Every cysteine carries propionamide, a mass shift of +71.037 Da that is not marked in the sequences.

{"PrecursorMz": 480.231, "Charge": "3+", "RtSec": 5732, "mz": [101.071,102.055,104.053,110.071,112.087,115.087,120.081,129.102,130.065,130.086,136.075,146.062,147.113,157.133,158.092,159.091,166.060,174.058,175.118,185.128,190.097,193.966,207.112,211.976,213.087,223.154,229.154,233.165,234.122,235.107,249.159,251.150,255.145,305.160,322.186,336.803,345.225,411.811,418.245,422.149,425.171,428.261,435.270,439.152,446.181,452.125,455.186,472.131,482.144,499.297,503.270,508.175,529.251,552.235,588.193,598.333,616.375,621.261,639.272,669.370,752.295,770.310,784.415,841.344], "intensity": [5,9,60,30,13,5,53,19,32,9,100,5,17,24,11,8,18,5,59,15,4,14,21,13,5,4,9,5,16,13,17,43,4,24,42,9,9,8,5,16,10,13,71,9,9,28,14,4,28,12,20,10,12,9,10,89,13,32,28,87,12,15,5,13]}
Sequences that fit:
1. IHN(deam)GESMAYLFR: 0.95
Mods: deamidation on N3
Elemental formula: C64H95N17O19S
Share of listed intensity explained: 63%
Annotation: imm(E) 102.055; imm(M) 104.053; imm(H) 110.071; imm(R-17) 112.087; imm(F) 120.081; imm(Y) 136.075; y1-17 158.092; y1 175.118; AY-28 internal 207.112; a2 223.154; AY internal 235.107; b2 251.150; y2-17 305.160; y2 322.186; y3-17 418.245; y3 435.270; b5 552.235; y4 598.333; b6-18 621.261; b6 639.272; y5 669.370; b7-18 752.295; b7 770.310; b8 841.344

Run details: Species sampled: Homo sapiens. Conditions of this sample: material: brain tissue, Brodmann area 39; extract: sarkosyl-insoluble fraction; clinical group: corticobasal degeneration. The proteins had been digested by trypsin. The instrument was Q Exactive HF, and the fragmentation method was HCD.